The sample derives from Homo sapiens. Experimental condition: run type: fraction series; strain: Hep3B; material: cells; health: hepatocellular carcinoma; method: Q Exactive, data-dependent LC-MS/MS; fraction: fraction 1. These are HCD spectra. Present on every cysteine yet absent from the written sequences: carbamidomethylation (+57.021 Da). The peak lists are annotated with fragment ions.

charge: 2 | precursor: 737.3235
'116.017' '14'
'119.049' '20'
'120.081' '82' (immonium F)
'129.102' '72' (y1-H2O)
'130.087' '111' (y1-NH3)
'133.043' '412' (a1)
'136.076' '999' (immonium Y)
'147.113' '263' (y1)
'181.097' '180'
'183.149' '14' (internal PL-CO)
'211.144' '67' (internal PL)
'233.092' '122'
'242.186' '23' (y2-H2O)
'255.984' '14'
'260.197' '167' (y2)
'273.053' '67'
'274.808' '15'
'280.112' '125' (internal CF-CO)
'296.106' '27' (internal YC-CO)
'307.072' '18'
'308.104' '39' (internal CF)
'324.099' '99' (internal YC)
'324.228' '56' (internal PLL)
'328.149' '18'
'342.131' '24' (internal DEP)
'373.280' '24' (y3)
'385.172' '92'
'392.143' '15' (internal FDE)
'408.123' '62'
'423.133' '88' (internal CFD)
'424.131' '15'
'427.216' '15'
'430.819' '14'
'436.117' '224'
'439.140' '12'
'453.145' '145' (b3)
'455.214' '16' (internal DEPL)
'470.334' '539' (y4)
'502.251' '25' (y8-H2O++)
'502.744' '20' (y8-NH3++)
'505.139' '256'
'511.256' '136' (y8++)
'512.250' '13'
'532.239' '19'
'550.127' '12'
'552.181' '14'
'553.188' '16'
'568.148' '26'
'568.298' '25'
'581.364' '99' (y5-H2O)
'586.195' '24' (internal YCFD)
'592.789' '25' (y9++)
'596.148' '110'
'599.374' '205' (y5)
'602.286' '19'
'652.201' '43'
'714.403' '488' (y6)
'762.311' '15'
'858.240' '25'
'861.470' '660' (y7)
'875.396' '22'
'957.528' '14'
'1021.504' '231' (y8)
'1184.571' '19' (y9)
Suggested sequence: CEYCFDEPLLK (prob. 99%)
Elemental formula: C65H96N14O21S2
Precursor error: +0.6 ppm
Bonds covered: 9 of 10
Protein's organism: Homo sapiens